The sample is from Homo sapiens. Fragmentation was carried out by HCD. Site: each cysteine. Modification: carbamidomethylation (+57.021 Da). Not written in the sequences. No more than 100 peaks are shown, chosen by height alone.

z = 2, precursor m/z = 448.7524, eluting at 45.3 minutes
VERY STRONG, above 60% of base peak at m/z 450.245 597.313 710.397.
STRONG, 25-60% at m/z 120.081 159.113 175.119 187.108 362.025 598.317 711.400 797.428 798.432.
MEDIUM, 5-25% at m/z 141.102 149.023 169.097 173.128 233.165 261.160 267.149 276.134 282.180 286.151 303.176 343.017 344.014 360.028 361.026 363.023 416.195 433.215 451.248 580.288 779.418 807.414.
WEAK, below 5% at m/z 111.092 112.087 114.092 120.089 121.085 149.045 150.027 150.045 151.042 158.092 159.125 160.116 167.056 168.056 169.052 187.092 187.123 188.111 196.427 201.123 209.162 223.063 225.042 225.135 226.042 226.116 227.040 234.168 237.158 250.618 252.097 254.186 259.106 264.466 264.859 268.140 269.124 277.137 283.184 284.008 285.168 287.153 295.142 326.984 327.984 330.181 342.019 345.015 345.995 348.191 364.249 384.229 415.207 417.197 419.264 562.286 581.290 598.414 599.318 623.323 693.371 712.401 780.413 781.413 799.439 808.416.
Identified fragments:
175.119	y1
303.176	y2
597.313	y4
710.397	y5
797.428	y6
187.108	b2
158.092	y1-NH3
285.168	y2-H2O
286.151	y2-NH3
433.215	y3-NH3
580.288	y4-NH3
693.371	y5-NH3
779.418	y6-H2O
169.097	b2-H2O
282.180	b3-H2O
159.113	a2
173.128	SL-CO internal
201.123	SL internal
233.165	LF-CO internal
261.160	LF internal
267.149	FF-CO internal
276.134	FQ internal
295.142	FF internal
330.181	SLF-H2O internal
348.191	SLF internal
112.087	R-NH3 immonium
120.081	F immonium
121.085	F immonium isotope
160.116	a2 isotope
188.111	b2 isotope
234.168	LF-CO internal isotope
277.137	FQ internal isotope
283.184	b3-H2O isotope
287.153	y2-NH3 isotope
581.290	y4-NH3 isotope
598.317	y4 isotope
599.318	y4 2nd isotope
711.400	y5 isotope
712.401	y5 2nd isotope
798.432	y6 isotope
799.439	y6 2nd isotope
Rank 1: VSLFFQR
Match probability: 0.99
Modified residues: none
Calculated mass: 895.4916 Da
Mass error: -1.5 ppm
Backbone bonds with an ion: 5 of 6
Protein: Procollagen-lysine,2-oxoglutarate 5-dioxygenase 1 (PLOD1, Q02809)
Organism: Homo sapiens
Stretches of unproven order: none